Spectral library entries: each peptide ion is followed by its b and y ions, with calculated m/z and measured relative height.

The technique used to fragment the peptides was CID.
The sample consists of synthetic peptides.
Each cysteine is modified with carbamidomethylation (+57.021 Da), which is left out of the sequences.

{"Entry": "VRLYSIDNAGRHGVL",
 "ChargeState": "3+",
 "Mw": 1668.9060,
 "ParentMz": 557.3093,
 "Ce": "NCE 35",
 "mz": [720.379, 769.913, 638.373, 847.467, 412.230, 623.339, 732.440, 619.356, 469.744, 691.868, 516.777, 709.410, 355.209, 532.324, 823.453, 545.288, 961.510, 938.480, 425.251, 319.690, 424.237, 526.286, 707.875, 256.177, 581.352, 231.170, 651.333, 569.802, 1032.547, 288.192, 369.261, 310.182, 213.129, 185.134, 291.180, 1089.569, 1245.670, 1051.564, 1414.744, 1138.596],
 "RelativeIntensity": [100, 57, 56, 49, 38, 30, 23, 21, 21, 20, 18, 17, 15, 12, 12, 11, 10, 9, 9, 5, 5, 5, 4, 3, 3, 3, 3, 2, 2, 2, 2, 2, 1, 1, 1, 1, 1, 1, 1, 1],
 "assignment": ["b13++", "b14++", "y6", "b7", "y8++", "b11++", "b6", "b5", "y9++", "b12++", "b9++", "y7", "y7++", "b4", "y8", "b10++", "b8", "y9", "y4", "y6++", "b7++", "y10++", "y13++", "b2", "y5", "y2", "y12++", "y11++", "b9", "y3", "b3", "b5++", "y4++", "b3++", "y5++", "b10", "b11", "y10", "y13", "y11"]}

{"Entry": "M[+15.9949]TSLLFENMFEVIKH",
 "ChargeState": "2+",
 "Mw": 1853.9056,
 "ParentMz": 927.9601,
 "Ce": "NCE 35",
 "mz": [1293.630, 1146.561, 1406.714, 803.919, 1017.519, 772.435, 1571.748, 1458.664, 625.367, 903.476, 1083.485, 1359.596, 397.256, 562.291, 496.324, 760.403, 1699.843, 1519.798, 838.401, 284.172, 1606.830, 703.860, 449.206, 1230.553, 854.442, 952.444, 709.359, 850.425, 647.318, 336.122, 509.263, 1707.877],
 "RelativeIntensity": [100, 49, 36, 30, 29, 18, 16, 16, 13, 11, 10, 9, 9, 9, 9, 8, 7, 7, 6, 6, 6, 6, 4, 4, 4, 4, 4, 3, 3, 3, 1, 1],
 "assignment": ["y10", "y9", "y11", "y13++", "y8", "y6", "b13", "b12", "y5", "y7", "b9", "b11", "y3", "b5", "y4", "y12++", "b14", "y12", "b7", "y2", "y13", "y11++", "b4", "b10", "y14++", "b8", "b6", "b14++", "y10++", "b3", "y8++", "y14"]}

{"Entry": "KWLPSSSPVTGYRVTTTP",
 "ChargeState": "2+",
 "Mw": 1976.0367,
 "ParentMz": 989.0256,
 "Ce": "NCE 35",
 "mz": [931.494, 1549.786, 1191.637, 775.396, 831.938, 880.970, 428.266, 1278.669, 1662.870, 894.468, 786.414, 830.446, 995.516, 924.978, 674.383, 1365.701, 1452.733, 699.382, 837.446, 779.922, 1083.583, 1303.668, 730.388, 883.467, 315.182, 612.350, 726.870, 1848.949, 1094.584, 1140.605, 596.322, 1459.769, 683.354, 982.536, 652.338, 1558.838, 542.295, 525.318, 518.282, 419.214, 1659.885, 498.261, 1861.981, 318.166],
 "RelativeIntensity": [100, 87, 35, 29, 22, 20, 19, 13, 13, 12, 11, 11, 9, 9, 8, 6, 6, 6, 5, 5, 4, 3, 3, 3, 3, 2, 2, 2, 2, 2, 1, 1, 1, 1, 1, 1, 1, 1, 1, 1, 1, 1, 1, 1],
 "assignment": ["b17++", "y15", "y11", "y15++", "y16++", "b16++", "b3", "y12", "y16", "y8", "b7", "b15++", "y9", "y17++", "y6", "y13", "y14", "b6", "y7", "b14++", "b10", "b12", "b13++", "b8", "b2", "b5", "y14++", "y17", "y10", "b11", "y11++", "b13", "y13++", "b9", "b12++", "b14", "b10++", "b4", "y5", "y4", "b15", "y9++", "b17", "y3"]}

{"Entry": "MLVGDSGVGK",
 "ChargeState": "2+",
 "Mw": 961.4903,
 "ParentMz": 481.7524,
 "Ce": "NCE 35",
 "mz": [718.373, 619.305, 245.132, 344.200, 831.457, 447.256, 562.283, 416.232, 759.371, 359.690, 516.249, 401.222, 204.134, 303.203, 147.113, 310.156, 816.392, 660.302],
 "RelativeIntensity": [100, 59, 39, 17, 7, 5, 4, 4, 4, 4, 3, 2, 2, 1, 1, 1, 1, 1],
 "assignment": ["y8", "y7", "b2", "b3", "y9", "y5", "y6", "y9++", "b8", "y8++", "b5", "b4", "y2", "y3", "y1", "y7++", "b9", "b7"]}

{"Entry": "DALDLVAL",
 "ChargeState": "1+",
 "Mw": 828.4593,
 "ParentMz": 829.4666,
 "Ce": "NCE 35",
 "mz": [698.372, 627.335, 528.266, 415.182, 415.292, 643.403, 530.318, 300.155, 302.207, 714.440],
 "RelativeIntensity": [100, 92, 22, 7, 7, 2, 1, 1, 1, 1],
 "assignment": ["b7", "b6", "b5", "b4", "y4", "y6", "y5", "b3", "y3", "y7"]}

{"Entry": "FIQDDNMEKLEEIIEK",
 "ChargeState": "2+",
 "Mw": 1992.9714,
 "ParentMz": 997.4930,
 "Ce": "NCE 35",
 "mz": [867.417, 1375.714, 1605.746, 1605.768, 923.959, 924.440, 873.493, 682.314, 760.409, 1363.620, 746.835, 1130.630, 803.377, 803.387, 745.874, 1718.831, 502.324, 631.339, 631.366, 1234.577, 1490.741, 1492.662, 389.218, 389.239, 1261.671, 864.356, 1847.873, 1121.493, 733.315, 688.361, 619.272, 1733.826, 1001.588, 504.245, 1846.910, 501.298],
 "RelativeIntensity": [100, 74, 71, 71, 63, 63, 63, 50, 40, 40, 36, 36, 36, 36, 36, 34, 31, 31, 31, 30, 28, 28, 27, 27, 24, 23, 19, 16, 16, 14, 12, 11, 7, 6, 5, 2],
 "assignment": ["y14++", "y11", "b13", "y13", "y15++", "b15++", "y7", "b11++", "y6", "b11", "b12++", "y9", "b13++", "y13++", "y12++", "b14", "y4", "y10++", "y5", "b10", "y12", "b12", "b3", "y3", "y10", "b7", "b15", "b9", "b6", "y11++", "b5", "y14", "y8", "b4", "y15", "y8++"]}

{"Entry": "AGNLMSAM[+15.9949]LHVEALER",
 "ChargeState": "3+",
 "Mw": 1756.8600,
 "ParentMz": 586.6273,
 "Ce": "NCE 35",
 "mz": [701.844, 636.324, 758.387, 356.193, 557.290, 243.109, 487.233, 592.808, 815.408, 488.283, 427.230, 716.394, 843.919, 571.278, 483.772, 574.265, 617.325, 645.302, 853.453, 671.318, 521.744, 792.338, 792.381, 966.537, 417.246, 304.162, 905.422, 1042.481, 309.166, 175.119, 209.126, 1341.629, 1113.572],
 "RelativeIntensity": [100, 39, 17, 9, 7, 6, 6, 5, 3, 2, 2, 2, 2, 2, 2, 2, 2, 2, 1, 1, 1, 1, 1, 1, 1, 1, 1, 1, 1, 1, 1, 1, 1],
 "assignment": ["y12++", "y11++", "y13++", "b4", "y9++", "b3", "b5", "y10++", "y14++", "y4", "y7++", "y6", "y15++", "b11++", "y8++", "b6", "y5", "b7", "y7", "b13++", "b10++", "b8", "b15++", "y8", "y3", "y2", "b9", "b10", "y5++", "y1", "y3++", "b13", "y9"]}

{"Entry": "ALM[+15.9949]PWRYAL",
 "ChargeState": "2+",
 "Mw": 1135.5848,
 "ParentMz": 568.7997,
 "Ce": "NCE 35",
 "mz": [805.436, 503.252, 476.739, 332.164, 467.734, 522.303, 952.471, 1005.497, 934.460, 771.397, 366.202, 403.221, 533.281, 708.383, 185.128, 615.296, 203.139, 429.217, 1065.555],
 "RelativeIntensity": [100, 93, 65, 23, 7, 7, 7, 6, 5, 5, 3, 3, 3, 2, 2, 2, 2, 1, 1],
 "assignment": ["y6", "b8++", "y7++", "b3", "b7++", "y4", "y7", "b8", "b7", "b6", "y3", "y6++", "y8++", "y5", "b2", "b5", "y2", "b4", "y8"]}